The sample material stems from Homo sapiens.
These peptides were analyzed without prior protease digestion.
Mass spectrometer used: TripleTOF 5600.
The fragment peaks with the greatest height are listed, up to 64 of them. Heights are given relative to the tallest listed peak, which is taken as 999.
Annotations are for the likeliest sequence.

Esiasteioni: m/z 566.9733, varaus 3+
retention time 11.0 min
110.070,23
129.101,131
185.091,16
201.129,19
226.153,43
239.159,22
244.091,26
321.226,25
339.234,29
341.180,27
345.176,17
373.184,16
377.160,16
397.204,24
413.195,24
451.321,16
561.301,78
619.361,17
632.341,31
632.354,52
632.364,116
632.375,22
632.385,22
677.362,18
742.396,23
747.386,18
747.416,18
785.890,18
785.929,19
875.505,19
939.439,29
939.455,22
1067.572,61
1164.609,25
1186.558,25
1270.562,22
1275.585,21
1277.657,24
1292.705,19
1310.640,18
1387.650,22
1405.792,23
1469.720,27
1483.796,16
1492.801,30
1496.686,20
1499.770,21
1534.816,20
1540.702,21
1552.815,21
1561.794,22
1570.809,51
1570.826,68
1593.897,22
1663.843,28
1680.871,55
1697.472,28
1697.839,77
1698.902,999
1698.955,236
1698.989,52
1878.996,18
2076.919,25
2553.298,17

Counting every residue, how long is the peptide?
Residues: 16.

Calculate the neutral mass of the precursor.
1697.898 Da, the result of (m/z minus 1.00728) times 3.

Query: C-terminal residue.
Serine (S).

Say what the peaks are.
y6 (632.364); y7 +D (747.386); y8 +K (875.505); y14 (1483.796); y14 2+ (742.396); y15 +S (1570.809); y15 2+ (785.890); b7 (677.362); b10 +FKD (1067.572); b11 +P (1164.609); b12 +K (1292.705); b13 +I (1405.792); b14 +S (1492.801); b15 +T (1593.897); y15-H2O (1552.815); b4-NH3 (373.184); precursor-NH3 3+ (561.301); precursor (1698.902)

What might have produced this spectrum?
KSSSISSFKDPKISTS
Conf.: very high